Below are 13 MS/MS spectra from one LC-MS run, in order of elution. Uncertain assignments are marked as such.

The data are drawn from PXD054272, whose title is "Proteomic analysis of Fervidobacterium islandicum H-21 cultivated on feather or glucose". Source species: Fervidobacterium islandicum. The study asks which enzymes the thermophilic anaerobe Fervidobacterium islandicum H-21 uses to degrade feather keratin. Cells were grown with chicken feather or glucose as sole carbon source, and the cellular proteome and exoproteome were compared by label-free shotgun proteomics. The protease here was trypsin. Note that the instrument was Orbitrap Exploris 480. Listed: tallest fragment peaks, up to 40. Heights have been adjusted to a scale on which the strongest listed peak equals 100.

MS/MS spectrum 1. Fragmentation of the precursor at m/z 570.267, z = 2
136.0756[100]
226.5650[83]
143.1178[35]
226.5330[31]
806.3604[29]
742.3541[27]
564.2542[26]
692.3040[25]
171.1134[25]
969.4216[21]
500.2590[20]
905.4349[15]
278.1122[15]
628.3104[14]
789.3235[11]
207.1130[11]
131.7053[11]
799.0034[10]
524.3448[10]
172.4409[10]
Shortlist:
  VAYNQGNM[Oxidation]AR, 90%
Interpreted peaks: 564.2542 (y5), 692.3040 (y6), 806.3604 (y7), 969.4216 (y8), 171.1134 (b2), 500.2590 (y5-64), 789.3235 (y7-17), 143.1178 (a2), 278.1122 (int(YN)), 136.0756 (imm(Y))

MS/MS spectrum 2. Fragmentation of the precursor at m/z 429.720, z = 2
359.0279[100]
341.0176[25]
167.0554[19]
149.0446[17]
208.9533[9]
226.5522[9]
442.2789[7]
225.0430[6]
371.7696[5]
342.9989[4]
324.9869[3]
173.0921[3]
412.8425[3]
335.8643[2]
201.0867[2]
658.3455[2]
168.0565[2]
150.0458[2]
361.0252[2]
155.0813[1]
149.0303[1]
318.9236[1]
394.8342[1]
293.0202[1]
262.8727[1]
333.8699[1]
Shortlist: unknown

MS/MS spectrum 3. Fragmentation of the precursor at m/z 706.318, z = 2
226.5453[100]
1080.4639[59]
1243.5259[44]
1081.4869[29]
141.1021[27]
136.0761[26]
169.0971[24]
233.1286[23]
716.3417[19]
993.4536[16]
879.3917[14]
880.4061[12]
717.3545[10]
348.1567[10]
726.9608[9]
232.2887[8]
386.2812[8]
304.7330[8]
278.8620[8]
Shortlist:
  APYSNYNYTRY, 99%
Interpreted peaks: 716.3417 (y5), 879.3917 (y6), 993.4536 (y7), 1080.4639 (y8), 1243.5259 (y9), 169.0971 (b2), 141.1021 (a2), 348.1567 (int(PYS)), 136.0761 (imm(Y))

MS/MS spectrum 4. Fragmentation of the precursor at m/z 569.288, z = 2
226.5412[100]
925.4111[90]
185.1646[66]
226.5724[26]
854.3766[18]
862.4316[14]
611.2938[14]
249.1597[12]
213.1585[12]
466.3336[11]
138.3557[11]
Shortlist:
  LVANESYWR, 90%
Interpreted peaks: 611.2938 (y4), 854.3766 (y6), 925.4111 (y7), 213.1585 (b2), 185.1646 (a2)

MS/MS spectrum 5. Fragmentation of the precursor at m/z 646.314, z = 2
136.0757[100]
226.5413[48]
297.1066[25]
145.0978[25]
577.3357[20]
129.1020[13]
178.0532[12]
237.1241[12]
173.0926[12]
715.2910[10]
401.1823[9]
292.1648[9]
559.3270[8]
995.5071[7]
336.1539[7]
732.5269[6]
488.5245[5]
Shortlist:
  TAYKIPGYTYD, 80%
Interpreted peaks: 297.1066 (y2), 715.2910 (y6), 173.0926 (b2), 336.1539 (b3), 577.3357 (b5), 995.5071 (b9), 559.3270 (b5-18), 145.0978 (a2), 292.1648 (int(YK)), 136.0757 (imm(Y))

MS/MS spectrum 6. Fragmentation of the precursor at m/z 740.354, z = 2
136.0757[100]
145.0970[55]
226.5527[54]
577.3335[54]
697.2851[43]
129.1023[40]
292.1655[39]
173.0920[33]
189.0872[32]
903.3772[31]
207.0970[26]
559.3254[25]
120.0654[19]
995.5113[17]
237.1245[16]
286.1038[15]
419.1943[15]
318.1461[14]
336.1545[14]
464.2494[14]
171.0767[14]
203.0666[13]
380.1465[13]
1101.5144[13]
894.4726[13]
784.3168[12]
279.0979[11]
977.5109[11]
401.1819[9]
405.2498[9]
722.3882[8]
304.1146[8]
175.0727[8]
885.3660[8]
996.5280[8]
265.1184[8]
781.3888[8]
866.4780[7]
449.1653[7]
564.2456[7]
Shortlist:
  TAYKIPGYTYDST, 99%
Interpreted peaks: 120.0654 (y1), 207.0970 (y2), 903.3772 (y8), 173.0920 (b2), 336.1545 (b3), 464.2494 (b4), 577.3335 (b5), 894.4726 (b8), 995.5113 (b9), 189.0872 (y2-18), 304.1146 (y3-18), 885.3660 (y8-18), 318.1461 (b3-18), 559.3254 (b5-18), 977.5109 (b9-18), 145.0970 (a2), 866.4780 (a8), 175.0727 (int(DS-28)), 203.0666 (int(DS)), 237.1245 (int(YT-28)), 265.1184 (int(YT)), 279.0979 (int(YD)), 292.1655 (int(YK)), 380.1465 (int(TYD)), 405.2498 (int(YKI)), 419.1943 (int(PGYT)), 697.2851 (int(PGYTYD)), 136.0757 (imm(Y))

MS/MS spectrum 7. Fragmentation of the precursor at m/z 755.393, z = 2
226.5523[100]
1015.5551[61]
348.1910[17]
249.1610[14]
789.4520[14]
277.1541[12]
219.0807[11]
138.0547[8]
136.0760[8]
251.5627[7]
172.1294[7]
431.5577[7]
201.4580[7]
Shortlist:
  LYAM[Oxidation]PEGAPYILR, 90%
Interpreted peaks: 789.4520 (y7), 1015.5551 (y9), 277.1541 (b2), 348.1910 (b3), 249.1610 (a2), 219.0807 (int(AM[Oxidation])), 136.0760 (imm(Y))

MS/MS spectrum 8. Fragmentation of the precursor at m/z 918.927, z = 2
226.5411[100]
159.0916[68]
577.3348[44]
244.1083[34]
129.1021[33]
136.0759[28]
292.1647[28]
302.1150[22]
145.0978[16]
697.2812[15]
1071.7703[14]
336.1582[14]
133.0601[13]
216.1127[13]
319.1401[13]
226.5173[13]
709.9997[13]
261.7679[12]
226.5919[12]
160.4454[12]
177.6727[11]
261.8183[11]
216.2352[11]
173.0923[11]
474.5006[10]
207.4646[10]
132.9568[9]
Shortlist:
  TAYKIPGYTYDSTGWN, 90%
Interpreted peaks: 133.0601 (y1), 319.1401 (y2), 173.0923 (b2), 336.1582 (b3), 577.3348 (b5), 302.1150 (y2-17), 145.0978 (a2), 697.2812 (int(PGYTYD)), 136.0759 (imm(Y)), 159.0916 (imm(W))

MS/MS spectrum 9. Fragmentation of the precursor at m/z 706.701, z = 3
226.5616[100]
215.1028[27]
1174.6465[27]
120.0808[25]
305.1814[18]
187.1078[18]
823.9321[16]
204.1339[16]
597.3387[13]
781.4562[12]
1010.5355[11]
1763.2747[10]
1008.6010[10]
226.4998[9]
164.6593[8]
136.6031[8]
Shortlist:
  VDTGVSFTHPDLQGIFVTGK, 90%
Interpreted peaks: 204.1339 (y2), 305.1814 (y3), 1174.6465 (y11), 823.9321 (y15^2), 215.1028 (b2), 187.1078 (a2), 120.0808 (imm(F))

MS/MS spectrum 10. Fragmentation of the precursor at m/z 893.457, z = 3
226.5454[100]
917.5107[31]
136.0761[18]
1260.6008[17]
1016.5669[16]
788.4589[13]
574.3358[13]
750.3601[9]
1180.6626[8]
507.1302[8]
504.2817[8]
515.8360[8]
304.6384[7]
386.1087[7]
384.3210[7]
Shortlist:
  AAGNENRPSLSYPAAYVETIAVGATR, 60%
Interpreted peaks: 574.3358 (y6), 788.4589 (y8), 917.5107 (y9), 1016.5669 (y10), 1260.6008 (b12), 750.3601 (b15^2), 136.0761 (imm(Y))

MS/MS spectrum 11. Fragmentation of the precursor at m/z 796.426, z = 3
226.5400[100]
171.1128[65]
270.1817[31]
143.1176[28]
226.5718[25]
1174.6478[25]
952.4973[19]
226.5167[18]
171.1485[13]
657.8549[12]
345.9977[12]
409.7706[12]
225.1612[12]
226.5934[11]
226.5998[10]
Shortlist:
  VAVVDTGVSFTHPDLQGIFVTGK, 60%
Interpreted peaks: 1174.6478 (y11), 952.4973 (y18^2), 171.1128 (b2), 270.1817 (b3), 143.1176 (a2)

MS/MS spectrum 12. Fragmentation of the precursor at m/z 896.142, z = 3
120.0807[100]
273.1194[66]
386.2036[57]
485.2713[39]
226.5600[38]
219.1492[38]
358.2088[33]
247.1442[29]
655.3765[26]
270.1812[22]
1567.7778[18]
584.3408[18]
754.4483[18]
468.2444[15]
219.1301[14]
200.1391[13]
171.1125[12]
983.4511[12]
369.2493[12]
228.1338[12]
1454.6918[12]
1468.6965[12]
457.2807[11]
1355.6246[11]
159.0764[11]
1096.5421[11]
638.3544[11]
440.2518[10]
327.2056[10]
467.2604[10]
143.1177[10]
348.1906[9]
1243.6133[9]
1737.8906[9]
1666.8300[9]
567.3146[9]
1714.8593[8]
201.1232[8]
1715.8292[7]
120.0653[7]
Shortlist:
  SANIVVAVVDTGVSFTHPDLQGIFVT, 90%
Interpreted peaks: 120.0653 (y1), 159.0764 (b2), 273.1194 (b3), 386.2036 (b4), 485.2713 (b5), 584.3408 (b6), 655.3765 (b7), 754.4483 (b8), 201.1232 (y2-18), 348.1906 (y3-18), 467.2604 (b5-18), 468.2444 (b5-17), 567.3146 (b6-17), 638.3544 (b7-17), 358.2088 (a4), 457.2807 (a5), 143.1177 (int(VA-28)), 171.1125 (int(VA)), 200.1391 (int(NI-28)), 219.1492 (int(FV-28)), 228.1338 (int(NI)), 247.1442 (int(FV)), 270.1812 (int(VVA)), 327.2056 (int(NIV)), 369.2493 (int(VVAV)), 120.0807 (imm(F))

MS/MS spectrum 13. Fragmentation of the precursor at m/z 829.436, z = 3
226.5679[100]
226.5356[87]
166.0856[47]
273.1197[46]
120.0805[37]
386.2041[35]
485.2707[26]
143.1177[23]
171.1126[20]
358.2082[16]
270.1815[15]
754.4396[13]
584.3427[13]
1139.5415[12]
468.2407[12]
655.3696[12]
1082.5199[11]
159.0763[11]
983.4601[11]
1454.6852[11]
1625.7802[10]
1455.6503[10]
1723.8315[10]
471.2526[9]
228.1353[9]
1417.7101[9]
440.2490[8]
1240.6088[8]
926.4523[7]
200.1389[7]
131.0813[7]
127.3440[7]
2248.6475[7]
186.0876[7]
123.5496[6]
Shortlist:
  SANIVVAVVDTGVSFTHPDLQGIF, 90%
Interpreted peaks: 166.0856 (y1), 1417.7101 (y13), 159.0763 (b2), 273.1197 (b3), 386.2041 (b4), 485.2707 (b5), 584.3427 (b6), 655.3696 (b7), 754.4396 (b8), 468.2407 (b5-17), 131.0813 (a2), 358.2082 (a4), 270.1815 (int(VVA)), 120.0805 (imm(F))